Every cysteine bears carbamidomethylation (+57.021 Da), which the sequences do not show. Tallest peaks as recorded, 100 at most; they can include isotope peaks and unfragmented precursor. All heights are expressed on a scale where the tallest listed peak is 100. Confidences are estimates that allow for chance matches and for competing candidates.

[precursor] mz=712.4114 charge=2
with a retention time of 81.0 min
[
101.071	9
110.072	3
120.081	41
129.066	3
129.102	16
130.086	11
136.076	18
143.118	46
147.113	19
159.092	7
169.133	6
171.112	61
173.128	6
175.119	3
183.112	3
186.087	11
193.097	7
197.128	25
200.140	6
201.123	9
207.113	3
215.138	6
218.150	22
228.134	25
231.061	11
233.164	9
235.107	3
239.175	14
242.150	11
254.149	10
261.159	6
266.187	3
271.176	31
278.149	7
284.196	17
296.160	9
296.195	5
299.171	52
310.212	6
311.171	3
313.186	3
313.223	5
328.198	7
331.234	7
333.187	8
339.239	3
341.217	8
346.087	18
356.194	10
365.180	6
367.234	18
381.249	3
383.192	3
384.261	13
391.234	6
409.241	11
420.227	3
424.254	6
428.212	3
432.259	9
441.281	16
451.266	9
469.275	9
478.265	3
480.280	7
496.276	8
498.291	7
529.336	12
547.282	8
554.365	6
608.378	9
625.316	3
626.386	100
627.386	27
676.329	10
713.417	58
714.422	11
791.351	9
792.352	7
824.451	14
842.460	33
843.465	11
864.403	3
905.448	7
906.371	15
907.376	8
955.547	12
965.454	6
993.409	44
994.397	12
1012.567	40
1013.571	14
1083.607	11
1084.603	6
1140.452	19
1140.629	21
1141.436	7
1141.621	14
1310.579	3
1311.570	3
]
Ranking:
#1 IGIGAGLESPPTIAK, secure, 99%
Monoisotopic mass: 1422.8082 Da | Backbone bonds with an ion: 11 of 14 | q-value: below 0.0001 | Source protein: Titin isoform X1 (ttn.1, A0AC58GHJ4) | Measured neutral mass: 1422.808 Da | Residues the ladder does not order: I1-G2, E8-S9, P11-T12
Peaks accounted for: y1 147.11, y2 218.15, y3 331.23, y5 529.34, y6 626.39, y8 842.46, y9 955.55, y10 1012.57, y11 1083.61, y12 1140.63, b2 171.11, b3 284.20, b4 341.22, b6 469.28, y1-H2O 129.10, y1-NH3 130.09, y2-H2O 200.14, y2-NH3 201.12, y3-H2O 313.22, y6-H2O 608.38, y8-H2O 824.45, b3-H2O 266.19, b6-H2O 451.27, a2 143.12, a6 441.28, internal-GAG 186.09, internal-GIG 228.13, internal-IGA 242.15, internal-PPT-H2O 278.15, internal-PPT 296.16, internal-GIGA 299.17, internal-SPPT 383.19, internal-PPTI 409.24, internal-PPTIA 480.28, y6 M+1 627.39, y8 M+1 843.47, y10 M+1 1013.57, y11 M+1 1084.60
Probable second peptide in the scan: IGIFSDDEDVTGR, charge 2, m/z 712.34; its peaks: y1 175.12, y3 333.19, y4 432.26, y5 547.28, y6 676.33, y7 791.35, y9 993.41, y12 1310.58

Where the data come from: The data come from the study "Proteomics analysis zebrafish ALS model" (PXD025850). The material is from Danio rerio. Proteomics of 6 day old zebrafish larvae comparing a stable C9orf72 knockdown line (C9-miR, synthetic miRNA) with wild-type siblings. The study asks how reduced C9orf72 function alters the larval proteome in an ALS/FTD model. Conditions of this sample: material: whole larvae; time: 6 days post fertilization. The proteins had been digested by trypsin. Data acquired on Q Exactive.